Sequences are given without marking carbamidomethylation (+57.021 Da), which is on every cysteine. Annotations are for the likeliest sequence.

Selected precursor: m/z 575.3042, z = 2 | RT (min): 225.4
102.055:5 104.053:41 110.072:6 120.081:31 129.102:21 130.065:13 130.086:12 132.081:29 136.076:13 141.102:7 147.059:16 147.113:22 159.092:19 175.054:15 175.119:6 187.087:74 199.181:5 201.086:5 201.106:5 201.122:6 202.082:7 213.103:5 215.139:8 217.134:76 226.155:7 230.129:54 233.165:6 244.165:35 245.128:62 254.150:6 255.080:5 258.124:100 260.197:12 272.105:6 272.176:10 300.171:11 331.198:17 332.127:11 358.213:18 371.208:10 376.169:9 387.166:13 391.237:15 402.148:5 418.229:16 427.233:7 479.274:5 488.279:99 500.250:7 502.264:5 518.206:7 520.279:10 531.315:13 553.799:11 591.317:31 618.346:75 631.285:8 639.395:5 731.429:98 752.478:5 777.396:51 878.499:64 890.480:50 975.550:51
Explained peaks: 147.113 is y(1) +K, 244.165 is y(2) +P, 331.198 is y(3) +S, 418.229 is y(4) +S, 531.315 is y(5) +I, 618.346 is y(6) +S, 731.429 is y(7) +L, 878.499 is y(8) +F, 975.550 is y(9) +P, 488.279 is y(9)(2+), 175.054 is b(1) +[+43.0058]-M, 272.105 is b(2) +P, 129.102 is y(1)-H2O, 130.086 is y(1)-NH3, 226.155 is y(2)-H2O, 479.274 is y(9)-H2O(2+), 147.059 is a(1), 201.122 is int(LS), 217.134 is int(PF-CO), 245.128 is int(PF), 358.213 is int(PFL), 104.053 is imm M, 120.081 is imm F
Peptide call: [+43.0058]-MPFLSISSPK
Certainty: 99%
Formula: C52H84N12O15S
Mass error: +3.4 ppm
Explained intensity: 55%
From protein: Neuroblast differentiation-associated protein AHNAK (AHNAK, Q09666)
Location: 3405-3414
Precursor neutral mass: 1148.594 Da
Residues whose order the peaks leave open: none

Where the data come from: The sample derives from Homo sapiens. Conditions of this sample: material: cell line; strain: SNU119. For digestion, trypsin was used. The fragments were produced by HCD.